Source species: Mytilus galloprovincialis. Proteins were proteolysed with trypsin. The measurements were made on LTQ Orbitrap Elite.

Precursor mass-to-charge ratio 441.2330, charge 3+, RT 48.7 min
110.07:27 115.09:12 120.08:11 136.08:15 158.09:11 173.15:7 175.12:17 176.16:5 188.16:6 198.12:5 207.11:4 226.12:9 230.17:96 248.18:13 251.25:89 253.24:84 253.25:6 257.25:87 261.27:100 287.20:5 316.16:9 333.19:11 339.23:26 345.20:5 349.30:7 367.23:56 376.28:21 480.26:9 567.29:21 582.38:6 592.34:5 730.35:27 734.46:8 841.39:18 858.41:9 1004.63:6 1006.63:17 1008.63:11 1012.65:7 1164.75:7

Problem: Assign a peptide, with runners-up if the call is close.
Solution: (+229.16)-HPQYSFGTR
Probability: 99%

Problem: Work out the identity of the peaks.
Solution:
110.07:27 [imm. H] 115.09:12 [none] 120.08:11 [imm. F] 136.08:15 [imm. Y] 158.09:11 [y1-17] 173.15:7 [none] 175.12:17 [y1] 176.16:5 [none] 188.16:6 [none] 198.12:5 [none] 207.11:4 [none] 226.12:9 [none] 230.17:96 [whole tag] 248.18:13 [none] 251.25:89 [none] 253.24:84 [none] 253.25:6 [none] 257.25:87 [none] 261.27:100 [none] 287.20:5 [none] 316.16:9 [y3-17] 333.19:11 [y3] 339.23:26 [a1] 345.20:5 [none] 349.30:7 [none] 367.23:56 [b1] 376.28:21 [none] 480.26:9 [y4] 567.29:21 [y5] 582.38:6 [none] 592.34:5 [b3] 730.35:27 [y6] 734.46:8 [none] 841.39:18 [y7-17] 858.41:9 [y7] 1004.63:6 [none] 1006.63:17 [none] 1008.63:11 [none] 1012.65:7 [none] 1164.75:7 [none]

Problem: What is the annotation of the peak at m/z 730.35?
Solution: At m/z 730.35: y6, corresponding to the last 6 residues (YSFGTR), charge 1+.